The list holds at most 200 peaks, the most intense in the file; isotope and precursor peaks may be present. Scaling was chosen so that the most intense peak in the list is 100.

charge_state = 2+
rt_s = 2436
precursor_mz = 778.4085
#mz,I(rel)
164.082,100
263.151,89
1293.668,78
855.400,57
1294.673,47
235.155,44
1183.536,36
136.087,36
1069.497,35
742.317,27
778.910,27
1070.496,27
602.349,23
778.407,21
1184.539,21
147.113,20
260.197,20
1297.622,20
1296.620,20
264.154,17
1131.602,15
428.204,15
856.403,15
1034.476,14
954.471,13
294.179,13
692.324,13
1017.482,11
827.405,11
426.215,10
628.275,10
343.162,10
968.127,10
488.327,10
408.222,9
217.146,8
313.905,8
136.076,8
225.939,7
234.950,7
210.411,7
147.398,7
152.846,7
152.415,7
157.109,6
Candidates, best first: {"(+26.02)-HVYSDNLVDNLIK": "80%", "something unlisted": "20%"}
Neutral mass: 1554.802 Da
Assigned peaks: 164.082 -> b1 | 263.151 -> b2 | 1293.668 -> y11 | 855.400 -> b7 | 1294.673 -> y11+i | 235.155 -> a2 | 1183.536 -> b10 | 136.087 -> a1 | 1069.497 -> b9 | 742.317 -> b6 | 778.910 -> p^2+i | 1070.496 -> b9+i | 602.349 -> y5 | 778.407 -> p^2 | 1184.539 -> b10+i | 147.113 -> y1 | 260.197 -> y2 | 1297.622 -> b11+i | 1296.620 -> b11 | 264.154 -> b2+i | 428.204 -> b7^2 | 856.403 -> b7+i | 954.471 -> b8 | 827.405 -> a7 | 426.215 -> b3 | 628.275 -> b5 | 343.162 -> int. DNL | 136.076 -> Y immonium

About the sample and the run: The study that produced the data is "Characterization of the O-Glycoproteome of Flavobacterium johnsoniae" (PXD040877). The sample was sourced from Flavobacterium johnsoniae UW101. Conditions of this sample: strain: UW101; extract: SDS-PAGE gel bands, trypsin digest. The sample was digested using trypsin. Instrument for these spectra: Orbitrap Fusion Lumos.